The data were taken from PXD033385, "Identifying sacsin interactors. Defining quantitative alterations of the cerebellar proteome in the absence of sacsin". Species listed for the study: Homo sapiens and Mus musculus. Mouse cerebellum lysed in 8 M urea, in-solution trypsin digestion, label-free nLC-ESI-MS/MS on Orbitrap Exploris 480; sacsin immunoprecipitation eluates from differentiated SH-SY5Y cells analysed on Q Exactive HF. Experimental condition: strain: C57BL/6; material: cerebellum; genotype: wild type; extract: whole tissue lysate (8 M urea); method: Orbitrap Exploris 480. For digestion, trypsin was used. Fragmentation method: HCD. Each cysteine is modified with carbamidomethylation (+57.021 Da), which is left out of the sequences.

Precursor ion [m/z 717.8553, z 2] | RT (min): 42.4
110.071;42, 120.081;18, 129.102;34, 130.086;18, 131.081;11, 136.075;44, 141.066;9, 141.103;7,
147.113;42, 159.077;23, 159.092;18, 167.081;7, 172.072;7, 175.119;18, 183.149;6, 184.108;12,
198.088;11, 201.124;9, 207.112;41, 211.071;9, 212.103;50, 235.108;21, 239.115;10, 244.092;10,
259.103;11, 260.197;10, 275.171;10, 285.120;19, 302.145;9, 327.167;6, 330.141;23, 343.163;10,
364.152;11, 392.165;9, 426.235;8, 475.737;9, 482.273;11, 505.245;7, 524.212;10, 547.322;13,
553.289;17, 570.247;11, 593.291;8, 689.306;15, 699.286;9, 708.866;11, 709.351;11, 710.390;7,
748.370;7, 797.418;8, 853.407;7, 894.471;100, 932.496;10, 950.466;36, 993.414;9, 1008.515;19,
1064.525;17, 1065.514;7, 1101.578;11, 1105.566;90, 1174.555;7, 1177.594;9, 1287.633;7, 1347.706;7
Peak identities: 894.471 is y7+ | 1105.566 is y9+ | 212.103 is internal NP | 136.075 is imm. Y | 147.113 is y1+ | 129.102 is y1-H2O+ | 330.141 is b4+ | 159.077 is b2+ | 1008.515 is y8+ | 130.086 is y1-NH3+ | 159.092 is imm. W | 553.289 is y9++ | 547.322 is y4+ | 184.108 is internal NP-CO | 259.103 is internal SGN | 131.081 is a2+ | 198.088 is b3-H2O+ | 260.197 is y2+ | 524.212 is b6-NH3+ | 141.066 is b2-H2O+ | 302.145 is a4+ | 797.418 is y6+ | 748.370 is internal PSYTWL | 172.072 is internal GN | 710.390 is y5+
Ranking:
- ASGNPNPSYTWLK (firm, 99%)
PTMs: none
Chemical formula: C65H95N17O20
Precursor mass error: +1.5 ppm
Share of listed intensity explained: 55%
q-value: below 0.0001
Source protein: Contactin-6 (Cntn6, Q9JMB8)
Species: Mus musculus
Observed mass: 1433.696 Da
Stretches of unproven order: A1-S2, G3-N4, T10-W11